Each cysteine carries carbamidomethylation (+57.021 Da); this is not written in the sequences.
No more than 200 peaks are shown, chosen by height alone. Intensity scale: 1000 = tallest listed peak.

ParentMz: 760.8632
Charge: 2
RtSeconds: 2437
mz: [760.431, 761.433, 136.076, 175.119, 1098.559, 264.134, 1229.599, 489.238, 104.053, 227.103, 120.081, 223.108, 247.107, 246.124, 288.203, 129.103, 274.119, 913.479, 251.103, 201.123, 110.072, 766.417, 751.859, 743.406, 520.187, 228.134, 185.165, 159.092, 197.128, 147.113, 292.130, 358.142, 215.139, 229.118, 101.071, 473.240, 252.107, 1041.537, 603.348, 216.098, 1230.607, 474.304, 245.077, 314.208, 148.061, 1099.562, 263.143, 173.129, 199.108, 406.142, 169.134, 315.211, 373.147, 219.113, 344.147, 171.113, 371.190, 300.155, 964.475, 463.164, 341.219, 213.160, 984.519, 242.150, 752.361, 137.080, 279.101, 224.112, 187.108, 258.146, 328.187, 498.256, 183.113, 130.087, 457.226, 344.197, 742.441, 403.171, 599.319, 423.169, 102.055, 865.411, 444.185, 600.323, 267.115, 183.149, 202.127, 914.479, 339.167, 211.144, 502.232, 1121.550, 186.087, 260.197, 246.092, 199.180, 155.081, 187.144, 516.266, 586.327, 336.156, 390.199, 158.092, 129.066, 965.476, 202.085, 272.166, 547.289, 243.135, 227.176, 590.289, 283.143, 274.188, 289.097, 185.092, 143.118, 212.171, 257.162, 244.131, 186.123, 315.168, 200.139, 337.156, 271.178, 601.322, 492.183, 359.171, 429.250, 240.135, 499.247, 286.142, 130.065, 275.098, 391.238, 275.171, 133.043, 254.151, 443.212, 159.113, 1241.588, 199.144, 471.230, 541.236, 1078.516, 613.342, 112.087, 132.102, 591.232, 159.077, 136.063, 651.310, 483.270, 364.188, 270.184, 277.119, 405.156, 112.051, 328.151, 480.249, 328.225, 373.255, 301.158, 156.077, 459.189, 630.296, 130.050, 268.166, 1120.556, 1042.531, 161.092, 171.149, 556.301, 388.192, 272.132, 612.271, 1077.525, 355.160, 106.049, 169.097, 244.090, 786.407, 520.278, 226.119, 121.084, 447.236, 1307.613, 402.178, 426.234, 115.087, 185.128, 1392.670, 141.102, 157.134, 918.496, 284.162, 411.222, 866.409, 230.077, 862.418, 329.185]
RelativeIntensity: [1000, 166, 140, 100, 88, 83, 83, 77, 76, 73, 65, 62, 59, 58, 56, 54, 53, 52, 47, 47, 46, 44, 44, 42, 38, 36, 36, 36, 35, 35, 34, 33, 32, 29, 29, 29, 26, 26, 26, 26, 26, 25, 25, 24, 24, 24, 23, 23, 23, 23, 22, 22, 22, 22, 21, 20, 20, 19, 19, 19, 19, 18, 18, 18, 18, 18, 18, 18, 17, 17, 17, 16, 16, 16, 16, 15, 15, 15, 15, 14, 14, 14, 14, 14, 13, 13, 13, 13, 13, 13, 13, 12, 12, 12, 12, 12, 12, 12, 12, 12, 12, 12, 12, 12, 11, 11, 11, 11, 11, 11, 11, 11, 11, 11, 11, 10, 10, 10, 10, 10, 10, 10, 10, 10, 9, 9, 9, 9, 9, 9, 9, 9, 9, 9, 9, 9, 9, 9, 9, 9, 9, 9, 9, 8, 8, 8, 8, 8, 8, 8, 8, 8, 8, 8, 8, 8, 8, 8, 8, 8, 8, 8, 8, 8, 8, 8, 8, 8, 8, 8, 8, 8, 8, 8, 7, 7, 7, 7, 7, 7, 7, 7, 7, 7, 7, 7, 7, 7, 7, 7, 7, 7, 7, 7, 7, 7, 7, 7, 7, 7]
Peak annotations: [(101.071, "a1"), (102.055, "immonium E"), (104.053, "immonium M"), (112.087, "immonium R-NH3"), (120.081, "immonium F"), (121.084, "immonium F 13C"), (136.076, "immonium Y"), (137.080, "immonium Y 13C"), (158.092, "y1-NH3"), (175.119, "y1"), (186.087, "int. GGA"), (246.092, "int. MGG"), (257.162, "y2-NH3"), (264.134, "a2"), (274.119, "b2-H2O"), (274.188, "y2"), (292.130, "b2"), (373.255, "y3"), (405.156, "b3-H2O"), (406.142, "b3-NH3"), (423.169, "b3"), (463.164, "b4-NH3"), (474.304, "y4"), (520.187, "b5-NH3"), (586.327, "y5-NH3"), (603.348, "y5"), (751.859, "parent-H2O^2+"), (752.361, "parent-H2O^2+ 13C"), (766.417, "y6"), (913.479, "y7"), (914.479, "y7 13C"), (984.519, "y8"), (1041.537, "y9"), (1042.531, "y9 13C"), (1098.559, "y10"), (1099.562, "y10 13C"), (1229.599, "y11"), (1230.607, "y11 13C"), (1392.670, "y12")]
Top candidate: QYMGGAFYETVVR
Assignment confidence: 99%
Formula: C69H101N17O20S; Precursor mass error: -0.7 ppm; Intensity explained: 26%; Bond coverage: 12 of 12; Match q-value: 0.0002; Source protein: Tryptophan--tRNA ligase, cytoplasmic (WRS1, Q12109); Position in protein: 187-199; Termini: one end was not made by the enzyme; Residues the ladder does not order: none

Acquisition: Sampled organism(s): Saccharomyces cerevisiae. Enzymatic digestion was performed using trypsin. Instrument: Q Exactive HF (fragmentation by HCD).